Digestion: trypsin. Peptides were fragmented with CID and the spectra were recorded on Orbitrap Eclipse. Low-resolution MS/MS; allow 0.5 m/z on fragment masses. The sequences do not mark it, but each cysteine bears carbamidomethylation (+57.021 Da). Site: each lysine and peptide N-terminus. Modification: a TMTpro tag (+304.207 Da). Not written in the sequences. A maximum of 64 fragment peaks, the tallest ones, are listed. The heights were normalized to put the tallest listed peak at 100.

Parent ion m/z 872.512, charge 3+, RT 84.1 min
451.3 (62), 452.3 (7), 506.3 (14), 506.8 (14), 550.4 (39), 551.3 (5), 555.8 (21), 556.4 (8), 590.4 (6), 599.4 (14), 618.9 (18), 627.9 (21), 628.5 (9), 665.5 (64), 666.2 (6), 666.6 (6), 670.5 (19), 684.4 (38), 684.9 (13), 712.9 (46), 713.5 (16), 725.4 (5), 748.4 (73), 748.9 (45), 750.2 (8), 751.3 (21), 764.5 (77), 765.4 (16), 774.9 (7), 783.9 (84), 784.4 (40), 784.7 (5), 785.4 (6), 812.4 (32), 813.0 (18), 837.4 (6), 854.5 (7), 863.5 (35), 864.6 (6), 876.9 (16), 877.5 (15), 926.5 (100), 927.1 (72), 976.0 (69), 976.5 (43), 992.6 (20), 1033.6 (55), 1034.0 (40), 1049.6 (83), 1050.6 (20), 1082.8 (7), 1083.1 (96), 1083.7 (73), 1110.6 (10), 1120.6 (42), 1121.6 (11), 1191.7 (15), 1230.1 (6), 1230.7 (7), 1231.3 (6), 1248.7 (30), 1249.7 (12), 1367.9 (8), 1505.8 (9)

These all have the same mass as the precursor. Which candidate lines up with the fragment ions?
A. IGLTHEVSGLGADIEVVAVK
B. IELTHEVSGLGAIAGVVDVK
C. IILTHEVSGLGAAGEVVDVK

Select C (IILTHEVSGLGAAGEVVDVK).

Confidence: 99%
Fragment annotation:
y1 451.3
y1 M+1 452.3
b6++ 506.8
y2 550.4
y2 M+1 551.3
b7++ 555.8
b8++ 599.4
b9++ 627.9
y3 665.5
b10++ 684.4
b11++ 712.9
b12++ 748.4
y4 764.5
y4 M+1 765.4
b13-H2O++ 774.9
b13++ 783.9
b14++ 812.4
y5 863.5
b15++ 876.9
b16++ 926.5
b17++ 976.0
y6 992.6
b18++ 1033.6
y7 1049.6
y7 M+1 1050.6
a7 1082.8
b19++ 1083.1
b7 1110.6
y8 1120.6
y8 M+1 1121.6
y9 1191.7
y10-H2O 1230.7
y10 1248.7
y10 M+1 1249.7
b10 1367.9
y13 1505.8